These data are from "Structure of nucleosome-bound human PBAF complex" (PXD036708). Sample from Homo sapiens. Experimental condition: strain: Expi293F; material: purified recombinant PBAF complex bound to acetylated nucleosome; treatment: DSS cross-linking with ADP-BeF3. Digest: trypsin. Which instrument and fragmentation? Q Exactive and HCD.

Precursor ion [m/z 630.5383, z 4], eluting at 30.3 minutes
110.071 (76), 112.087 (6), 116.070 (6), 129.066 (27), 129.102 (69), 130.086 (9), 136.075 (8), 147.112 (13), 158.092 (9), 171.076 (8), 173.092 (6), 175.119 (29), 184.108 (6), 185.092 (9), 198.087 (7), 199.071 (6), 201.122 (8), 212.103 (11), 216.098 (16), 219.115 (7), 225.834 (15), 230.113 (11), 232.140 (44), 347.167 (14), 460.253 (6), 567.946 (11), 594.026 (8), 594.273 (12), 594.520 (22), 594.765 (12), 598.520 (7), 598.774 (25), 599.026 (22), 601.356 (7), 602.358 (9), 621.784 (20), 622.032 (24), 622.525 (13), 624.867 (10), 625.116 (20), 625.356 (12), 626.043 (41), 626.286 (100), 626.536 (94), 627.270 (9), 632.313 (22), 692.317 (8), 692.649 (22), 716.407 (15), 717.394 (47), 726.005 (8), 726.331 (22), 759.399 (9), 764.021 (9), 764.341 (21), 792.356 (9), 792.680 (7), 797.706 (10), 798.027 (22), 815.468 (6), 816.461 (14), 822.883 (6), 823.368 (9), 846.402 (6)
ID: GATNTSNGDTKENEM(+15.99)HVGSLLN(+0.98)GR
P(correct): 0.90
Molecular formula: C99H163N33O42S | Calculated mass: 2518.1354 Da | Matched intensity: 52% | Species: Homo sapiens | Order not shown by the fragments: G1-A2, S6-D9, T10-H16, G18-L20
Peak assignments: 110.071 -> immonium H; 112.087 -> immonium R-NH3; 129.066 -> b2; 158.092 -> y1-NH3; 173.092 -> internal AT; 175.119 -> y1; 198.087 -> internal TN-H2O; 201.122 -> internal SL; 212.103 -> b3-H2O; 216.098 -> internal TN; 230.113 -> b3; 232.140 -> y2; 347.167 -> y3; 460.253 -> y4; 567.946 -> y15(3+); 626.043 -> parent-H2O(4+); 626.286 -> parent-NH3(4+); 626.536 -> parent-NH3(4+) iso1; 692.317 -> y19(3+); 717.394 -> y7; 726.005 -> y20(3+); 764.021 -> y21(3+); 797.706 -> y22(3+); 816.461 -> y8